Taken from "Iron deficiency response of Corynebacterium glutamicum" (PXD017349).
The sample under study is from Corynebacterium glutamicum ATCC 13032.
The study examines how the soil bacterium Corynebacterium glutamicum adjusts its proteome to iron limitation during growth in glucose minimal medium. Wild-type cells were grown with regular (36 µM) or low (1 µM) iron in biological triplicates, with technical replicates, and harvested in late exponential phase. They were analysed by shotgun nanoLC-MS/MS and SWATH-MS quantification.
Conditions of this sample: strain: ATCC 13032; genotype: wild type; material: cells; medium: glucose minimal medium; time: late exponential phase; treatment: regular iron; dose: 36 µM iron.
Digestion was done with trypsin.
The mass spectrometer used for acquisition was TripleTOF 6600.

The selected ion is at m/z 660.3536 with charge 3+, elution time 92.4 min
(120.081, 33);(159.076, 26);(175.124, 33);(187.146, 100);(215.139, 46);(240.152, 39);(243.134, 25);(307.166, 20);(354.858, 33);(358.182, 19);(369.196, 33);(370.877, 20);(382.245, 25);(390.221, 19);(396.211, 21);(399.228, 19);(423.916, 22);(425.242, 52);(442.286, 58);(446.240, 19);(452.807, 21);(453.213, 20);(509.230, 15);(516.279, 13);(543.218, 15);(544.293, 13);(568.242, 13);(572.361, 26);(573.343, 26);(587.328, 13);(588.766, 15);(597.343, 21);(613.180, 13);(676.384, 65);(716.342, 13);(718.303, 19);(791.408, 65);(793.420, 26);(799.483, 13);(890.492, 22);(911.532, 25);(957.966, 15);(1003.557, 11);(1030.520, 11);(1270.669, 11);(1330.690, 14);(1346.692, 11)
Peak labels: 120.081: imm F | 187.146: a2 | 215.139: b2 | 396.211: y7^2 | 544.293: y10-NH3^2 | 676.384: y6 | 791.408: y7 | 1003.557: y9
Top candidate: TLLFDLDGTLVDSFPGIR
Assignment confidence: tentative, 60%